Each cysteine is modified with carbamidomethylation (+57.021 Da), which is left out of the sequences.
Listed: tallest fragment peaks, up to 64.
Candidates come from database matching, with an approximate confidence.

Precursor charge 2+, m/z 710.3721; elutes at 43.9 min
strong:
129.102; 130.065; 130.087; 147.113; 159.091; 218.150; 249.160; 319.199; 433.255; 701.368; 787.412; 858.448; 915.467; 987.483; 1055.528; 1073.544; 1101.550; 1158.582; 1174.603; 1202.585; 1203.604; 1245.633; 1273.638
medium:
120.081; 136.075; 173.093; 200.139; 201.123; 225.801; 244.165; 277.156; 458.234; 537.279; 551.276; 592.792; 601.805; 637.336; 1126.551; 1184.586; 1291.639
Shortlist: {"YLRPQEAGWTAK": "secure, 99%"}
Molecular formula: C65H98N18O18; Theoretical neutral mass: 1418.7306 Da; Observed mass: 1418.730 Da
Fragment matches:
m/z 129.102: y_1-H2O
m/z 130.087: y_1-NH3
m/z 136.075: immonium Y
m/z 147.113: y_1
m/z 159.091: immonium W
m/z 173.093: int(TA)
m/z 200.139: y_2-H2O
m/z 201.123: y_2-NH3
m/z 218.150: y_2
m/z 249.160: a_2
m/z 277.156: b_2
m/z 319.199: y_3
m/z 433.255: b_3
m/z 458.234: b_8^2+
m/z 551.276: b_9^2+
m/z 592.792: b_10-H2O^2+
m/z 601.805: b_10^2+
m/z 701.368: parent-H2O^2+
m/z 787.412: b_6
m/z 858.448: b_7
m/z 915.467: b_8
m/z 987.483: y_9
m/z 1101.550: b_9
m/z 1126.551: y_10-NH3
m/z 1174.603: a_10
m/z 1184.586: b_10-H2O
m/z 1202.585: b_10
m/z 1245.633: a_11
m/z 1273.638: b_11

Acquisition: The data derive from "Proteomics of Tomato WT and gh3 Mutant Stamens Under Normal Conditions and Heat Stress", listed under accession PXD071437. The sample was obtained from Solanum lycopersicum. Sample conditions: strain: Micro-Tom; material: stamens from 10 mm floral buds. Digestion: trypsin. Instrument | Q Exactive.